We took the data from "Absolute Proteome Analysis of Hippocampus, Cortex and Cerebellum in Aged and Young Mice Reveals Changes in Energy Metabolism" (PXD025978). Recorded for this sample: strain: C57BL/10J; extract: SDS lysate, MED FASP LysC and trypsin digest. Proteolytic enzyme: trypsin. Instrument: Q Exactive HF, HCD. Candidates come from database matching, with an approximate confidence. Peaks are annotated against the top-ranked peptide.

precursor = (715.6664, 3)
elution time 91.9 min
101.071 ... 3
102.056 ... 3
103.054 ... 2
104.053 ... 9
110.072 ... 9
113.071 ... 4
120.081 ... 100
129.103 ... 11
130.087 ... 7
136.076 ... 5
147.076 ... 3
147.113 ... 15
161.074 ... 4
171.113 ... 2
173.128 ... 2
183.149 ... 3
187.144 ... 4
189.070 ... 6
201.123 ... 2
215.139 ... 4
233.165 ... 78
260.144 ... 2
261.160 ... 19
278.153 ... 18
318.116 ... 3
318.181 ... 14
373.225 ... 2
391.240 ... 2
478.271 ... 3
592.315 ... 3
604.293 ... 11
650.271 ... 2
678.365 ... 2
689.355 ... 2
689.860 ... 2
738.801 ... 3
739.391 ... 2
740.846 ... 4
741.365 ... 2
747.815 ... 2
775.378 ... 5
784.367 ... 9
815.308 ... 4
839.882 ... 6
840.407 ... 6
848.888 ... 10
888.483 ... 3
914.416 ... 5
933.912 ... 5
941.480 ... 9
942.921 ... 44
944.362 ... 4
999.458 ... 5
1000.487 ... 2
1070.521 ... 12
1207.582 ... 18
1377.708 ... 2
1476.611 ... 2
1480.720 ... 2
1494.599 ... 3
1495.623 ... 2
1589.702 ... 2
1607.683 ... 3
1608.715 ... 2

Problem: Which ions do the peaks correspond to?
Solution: 147.113: y1 +K, 278.153: y2 +M, 391.240: y3 +I, 478.271: y4 +S, 592.315: y5 +N, 739.391: y6 +F, 941.480: y8 +TT, 1070.521: y9 +E, 1207.582: y10 +H, 604.293: y10 2+, 689.355: y12 2+ +GI, 740.846: y13 2+ +C, 784.367: y14 2+ +S, 848.888: y15 2+ +E, 914.416: y16 2+ +M, 942.921: y17 2+ +G, 999.458: y18 2+ +L, 261.160: b2 +FL, 318.181: b3 +G, 129.103: y1-H2O, 130.087: y1-NH3, 260.144: y2-H2O, 373.225: y3-H2O, 839.882: y15-H2O 2+, 933.912: y17-H2O 2+, 233.165: a2, 161.074: int GM-CO, 171.113: int LG, 173.128: int SI-CO, 189.070: int GM, 201.123: int SI, 102.056: Imm-E, 104.053: Imm-M, 110.072: Imm-H, 120.081: Imm-F, 689.860: y12 2+ 13C

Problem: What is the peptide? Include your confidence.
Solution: FLGMESCGIHETTFNSIMK (confident, 99%)

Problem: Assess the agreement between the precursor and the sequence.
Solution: Error in ppm: +1.5 (calculated m/z 715.6653).

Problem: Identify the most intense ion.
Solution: m/z 120.081 is Imm-F: the immonium ion of phenylalanine.